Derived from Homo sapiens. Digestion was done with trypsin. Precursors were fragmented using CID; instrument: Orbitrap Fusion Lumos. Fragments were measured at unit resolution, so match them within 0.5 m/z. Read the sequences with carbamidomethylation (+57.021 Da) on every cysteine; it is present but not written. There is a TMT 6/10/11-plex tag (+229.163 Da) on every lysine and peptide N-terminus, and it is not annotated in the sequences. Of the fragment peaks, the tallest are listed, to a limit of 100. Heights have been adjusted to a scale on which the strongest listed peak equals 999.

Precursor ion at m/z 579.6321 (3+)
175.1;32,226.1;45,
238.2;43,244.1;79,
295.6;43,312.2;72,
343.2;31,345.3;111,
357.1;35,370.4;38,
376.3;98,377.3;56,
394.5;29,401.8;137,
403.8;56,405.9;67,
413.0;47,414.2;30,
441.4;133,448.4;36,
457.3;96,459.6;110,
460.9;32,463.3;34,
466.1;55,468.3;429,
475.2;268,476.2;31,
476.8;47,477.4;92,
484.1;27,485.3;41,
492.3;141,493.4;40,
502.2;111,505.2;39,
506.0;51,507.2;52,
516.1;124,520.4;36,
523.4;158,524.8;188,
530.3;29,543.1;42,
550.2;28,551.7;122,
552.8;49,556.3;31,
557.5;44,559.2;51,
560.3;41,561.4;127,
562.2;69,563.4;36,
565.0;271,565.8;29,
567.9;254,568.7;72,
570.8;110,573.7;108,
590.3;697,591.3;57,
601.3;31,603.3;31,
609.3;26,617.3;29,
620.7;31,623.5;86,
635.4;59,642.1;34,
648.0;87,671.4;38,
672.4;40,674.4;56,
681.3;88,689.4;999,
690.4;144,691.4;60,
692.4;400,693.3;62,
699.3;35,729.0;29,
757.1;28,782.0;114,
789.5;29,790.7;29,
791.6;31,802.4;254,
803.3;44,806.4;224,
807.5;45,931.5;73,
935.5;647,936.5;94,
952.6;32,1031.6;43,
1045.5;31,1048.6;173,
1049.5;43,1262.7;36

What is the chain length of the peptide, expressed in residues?
14 amino acid residues.

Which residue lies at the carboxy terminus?
The residue is arginine (R).

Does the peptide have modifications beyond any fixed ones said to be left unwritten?
Yes: oxidation on M3.

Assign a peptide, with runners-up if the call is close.
GDM[Oxidation]VSAEIASREAR
Reliability: confident

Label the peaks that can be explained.
175.1 = y1 | 345.3 = y6 2+ | 401.8 = y7 2+ | 457.3 = y8-H2O 2+ | 468.3 = b7 2+ | 502.2 = y9 2+ | 524.8 = b8 2+ | 573.7 = prec-H2O 3+ | 601.3 = y5-NH3 | 689.4 = y6 | 690.4 = y6 iso1 | 782.0 = b13 2+ | 802.4 = y7 | 803.3 = y7 iso1 | 806.4 = b6 | 807.5 = b6 iso1 | 931.5 = y8 | 935.5 = b7 | 936.5 = b7 iso1 | 1048.6 = b8 | 1049.5 = b8 iso1

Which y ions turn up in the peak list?
y1, y6, y7, y8 and y9.

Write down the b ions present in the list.
b6, b7, b8 and b13.

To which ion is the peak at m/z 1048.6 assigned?
Peak at m/z 1048.6, assigned b8: the first 8 residues (GDMVSAEI), charge 1+.